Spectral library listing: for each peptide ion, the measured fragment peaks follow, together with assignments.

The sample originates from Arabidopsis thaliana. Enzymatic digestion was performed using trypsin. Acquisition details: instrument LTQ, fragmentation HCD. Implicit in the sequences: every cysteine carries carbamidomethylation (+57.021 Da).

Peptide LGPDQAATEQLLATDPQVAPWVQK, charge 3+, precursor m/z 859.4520
101.071 22 = imm. Q
115.087 15
120.081 33
129.102 27 = y_1-H2O
130.086 15 = y_1-NH3
133.086 13
136.075 36
147.112 36 = y_1
159.091 18 = imm. W
169.133 13
173.128 30
185.128 12 = int(LA)
197.128 14
199.180 24 = int(LL-CO)
201.123 25
213.086 17 = int(PD)
226.118 62 = int(PQ)
227.175 38 = int(LL)
228.134 17 = int(QV)
257.160 12 = y_2-H2O
258.144 23 = y_2-NH3
270.108 16 = int(GPD)
275.171 27 = y_2
279.134 15
284.136 19
294.181 12
315.165 14
325.187 32 = int(PQV)
340.258 17
341.145 16 = int(PDQ)
374.240 19 = y_3
383.197 16 = b_4
396.222 17 = int(PQVA)
433.206 15
506.241 16
511.256 20 = b_5
512.249 14
526.797 77 = y_9++
530.261 23
562.781 31
566.785 18
582.293 15 = b_6
583.290 17
607.308 23
633.280 25
643.346 17
653.327 17 = b_7
657.372 100 = y_5
714.382 14
720.312 32
728.409 54 = y_6
827.478 30 = y_7
833.397 27
883.417 12 = b_9
946.482 15
1011.473 44 = b_10
1052.587 77 = y_9
1054.610 12
1074.545 25
1124.555 36 = b_11
1126.591 22
1132.558 23
1202.599 19
1268.650 12 = y_11
Estimated probability: 0.99